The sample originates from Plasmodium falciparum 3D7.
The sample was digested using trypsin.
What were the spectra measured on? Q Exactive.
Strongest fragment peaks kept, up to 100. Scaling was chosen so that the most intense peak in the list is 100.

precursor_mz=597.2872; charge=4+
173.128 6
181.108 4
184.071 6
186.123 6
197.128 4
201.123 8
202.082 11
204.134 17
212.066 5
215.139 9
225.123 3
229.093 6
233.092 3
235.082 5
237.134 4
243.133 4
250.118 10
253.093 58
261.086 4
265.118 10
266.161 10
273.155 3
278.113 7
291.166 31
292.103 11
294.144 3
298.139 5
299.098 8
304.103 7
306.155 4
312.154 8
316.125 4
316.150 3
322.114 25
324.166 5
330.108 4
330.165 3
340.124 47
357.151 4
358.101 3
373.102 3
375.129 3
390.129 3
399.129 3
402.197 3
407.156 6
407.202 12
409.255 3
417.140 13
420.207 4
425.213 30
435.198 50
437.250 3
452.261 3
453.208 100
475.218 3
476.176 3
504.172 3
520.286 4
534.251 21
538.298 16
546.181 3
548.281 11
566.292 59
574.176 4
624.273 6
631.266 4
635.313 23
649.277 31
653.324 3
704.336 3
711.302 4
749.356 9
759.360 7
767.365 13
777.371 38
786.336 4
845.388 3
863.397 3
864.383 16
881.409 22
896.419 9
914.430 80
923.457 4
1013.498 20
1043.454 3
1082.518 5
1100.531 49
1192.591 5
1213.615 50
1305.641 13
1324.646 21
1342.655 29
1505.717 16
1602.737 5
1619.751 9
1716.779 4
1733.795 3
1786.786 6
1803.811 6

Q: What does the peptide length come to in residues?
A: 21 residues.

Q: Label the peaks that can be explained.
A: 204.134 y2 +GK | 291.166 y3 +S | 420.207 y4 +E | 534.251 y5 +N | 649.277 y6 +D | 777.371 y7 +K | 914.430 y8 +H | 1013.498 y9 +V | 1100.531 y10 +S | 1213.615 y11 +L | 1342.655 y12 +E | 1505.717 y13 +Y | 1619.751 y14 +N | 1733.795 y15 +N | 253.093 b2 +HD | 340.124 b3 +S | 453.208 b4 +I | 566.292 b5 +L | 653.324 b6 +S | 767.365 b7 +N | 881.409 b8 +N | 186.123 y2-H2O | 273.155 y3-H2O | 402.197 y4-H2O | 631.266 y6-H2O | 759.360 y7-H2O | 896.419 y8-H2O | 1082.518 y10-H2O | 1324.646 y12-H2O | 1602.737 y14-NH3 | 1716.779 y15-NH3 | 1803.811 y16-NH3 | 235.082 b2-H2O | 322.114 b3-H2O | 435.198 b4-H2O | 548.281 b5-H2O | 635.313 b6-H2O | 749.356 b7-H2O | 863.397 b8-H2O | 864.383 b8-NH3 | 425.213 a4 | 538.298 a5 | 173.128 SI-CO internal | 184.071 SN-H2O internal | 201.123 SI internal | 202.082 SN internal | 215.139 EL-CO internal | 225.123 EL-H2O internal | 229.093 NN internal | 237.134 VH internal | 243.133 EL internal | 250.118 NY-CO internal | 266.161 HK internal | 278.113 NY internal | 298.139 DSI-H2O internal | 306.155 SVH-H2O internal | 312.154 ELS-H2O internal | 316.125 SNN internal | 316.150 DSI internal | 324.166 SVH internal | 330.165 ELS internal | 407.156 NYE internal | 437.250 LSVH internal | 452.261 SVHK internal

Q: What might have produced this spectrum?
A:
- HDSILSNNYELSVHKDNESGK (0.99)

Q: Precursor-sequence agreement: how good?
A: Theory gives m/z 597.2872; the error is then 0.0 ppm.

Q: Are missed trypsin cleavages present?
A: After K15; 1 in total.

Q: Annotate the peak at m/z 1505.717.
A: m/z: 1505.717 | Ion: y13 | Description: the last 13 residues (YELSVHKDNESGK), charge 1+

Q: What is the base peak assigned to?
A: Peak m/z 453.208 -> b4: the first 4 residues (HDSI), charge 1+.